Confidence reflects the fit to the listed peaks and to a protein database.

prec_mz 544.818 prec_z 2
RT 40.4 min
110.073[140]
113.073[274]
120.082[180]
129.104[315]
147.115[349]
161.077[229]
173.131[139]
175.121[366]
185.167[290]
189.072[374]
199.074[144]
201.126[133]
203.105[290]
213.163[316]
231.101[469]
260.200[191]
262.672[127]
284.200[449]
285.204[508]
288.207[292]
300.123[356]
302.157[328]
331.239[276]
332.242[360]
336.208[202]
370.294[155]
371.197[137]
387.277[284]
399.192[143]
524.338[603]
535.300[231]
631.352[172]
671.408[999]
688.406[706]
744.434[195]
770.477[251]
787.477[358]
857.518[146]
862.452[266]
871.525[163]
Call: GMLVAQTIQK
Confidence: favoured
Matched peaks:
y6+ 688.41
b2+ 189.07
y7+ 787.48
y1+ 147.12
b3+ 302.16
y1-H2O+ 129.10
a2+ 161.08

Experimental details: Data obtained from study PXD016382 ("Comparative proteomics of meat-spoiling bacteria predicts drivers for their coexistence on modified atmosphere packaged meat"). Sample details: material: bacterial cells; medium: meat simulation medium; time: exponential growth phase. Digestion enzyme: trypsin. Instrument: Q Exactive HF-X, HCD.